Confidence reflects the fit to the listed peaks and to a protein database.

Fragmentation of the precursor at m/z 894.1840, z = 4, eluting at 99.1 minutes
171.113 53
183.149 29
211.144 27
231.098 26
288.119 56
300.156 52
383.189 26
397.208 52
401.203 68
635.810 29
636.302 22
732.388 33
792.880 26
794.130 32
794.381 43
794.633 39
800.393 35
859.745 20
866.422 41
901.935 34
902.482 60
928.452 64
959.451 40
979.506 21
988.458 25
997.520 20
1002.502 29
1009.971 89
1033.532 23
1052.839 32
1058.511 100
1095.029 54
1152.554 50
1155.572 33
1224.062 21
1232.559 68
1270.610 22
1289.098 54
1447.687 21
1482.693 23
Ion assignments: 171.113 -> b2, 183.149 -> PL-CO internal, 211.144 -> PL internal, 231.098 -> ET internal, 288.119 -> GET internal, 300.156 -> b3, 383.189 -> b4-H2O, 397.208 -> PLAD internal, 401.203 -> b4, 732.388 -> y7, 792.880 -> y14 2+, 859.745 -> y23 3+, 866.422 -> y15 2+, 901.935 -> y16 2+, 902.482 -> y9, 959.451 -> y17 2+, 979.506 -> b10-H2O, 988.458 -> y27 3+, 997.520 -> b10, 1009.971 -> y18 2+, 1033.532 -> y10, 1058.511 -> y29 3+, 1095.029 -> y20 2+, 1152.554 -> y21 2+, 1224.062 -> y22-NH3 2+, 1232.559 -> y22 2+, 1289.098 -> y23 2+, 1447.687 -> y13
Candidate peptides:
1) IGETPLADSILC(+57.02)DGLTDAFHNYHMGITAENVAK, 0.99
Formula: C155H241N41O52S2; Theoretical neutral mass: 3572.6916 Da; Matched intensity: 75%; Cleavages seen: 17 of 32; Protein match: Acetyl-CoA acetyltransferase 2 (ACAT2, Q17QI3); Stretches of unproven order: I1-G2, P5-L6, A7-I10, G14-L15, N21-H23, G25-I26, T27-K33

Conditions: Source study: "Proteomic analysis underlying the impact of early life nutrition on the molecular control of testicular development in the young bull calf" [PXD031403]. Sample: Bos taurus. Sample conditions: material: testes parenchyma. Digestion was done with trypsin. Peptides were fragmented with HCD and the spectra were recorded on Q Exactive.